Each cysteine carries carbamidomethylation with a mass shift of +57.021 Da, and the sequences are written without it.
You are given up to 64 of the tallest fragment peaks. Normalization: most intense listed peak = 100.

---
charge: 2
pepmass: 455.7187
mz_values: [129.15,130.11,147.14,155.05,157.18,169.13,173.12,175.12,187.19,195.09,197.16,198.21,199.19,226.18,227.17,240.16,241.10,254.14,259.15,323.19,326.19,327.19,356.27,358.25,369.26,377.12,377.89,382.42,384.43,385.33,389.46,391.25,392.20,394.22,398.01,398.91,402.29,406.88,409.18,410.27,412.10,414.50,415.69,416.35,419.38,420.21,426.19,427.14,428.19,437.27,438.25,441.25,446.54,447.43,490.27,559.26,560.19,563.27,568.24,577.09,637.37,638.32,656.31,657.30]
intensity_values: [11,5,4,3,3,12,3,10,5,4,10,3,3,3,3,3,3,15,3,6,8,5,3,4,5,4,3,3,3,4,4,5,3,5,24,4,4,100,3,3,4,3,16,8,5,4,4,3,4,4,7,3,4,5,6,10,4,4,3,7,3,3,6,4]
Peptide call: no peptide assigned
Measured neutral mass: 909.423 Da

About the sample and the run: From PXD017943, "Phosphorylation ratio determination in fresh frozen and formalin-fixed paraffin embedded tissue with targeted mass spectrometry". Derived from Homo sapiens. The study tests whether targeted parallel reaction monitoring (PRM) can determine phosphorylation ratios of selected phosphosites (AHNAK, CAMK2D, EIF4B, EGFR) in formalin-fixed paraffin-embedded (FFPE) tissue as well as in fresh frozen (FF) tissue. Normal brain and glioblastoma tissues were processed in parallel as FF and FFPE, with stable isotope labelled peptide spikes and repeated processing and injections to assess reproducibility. Experimental condition: material: fresh frozen brain tissue; clinical group: normal brain. The experiment used Orbitrap Fusion Lumos as its mass spectrometer. Fragment masses are of low resolution, good to about 0.5 m/z.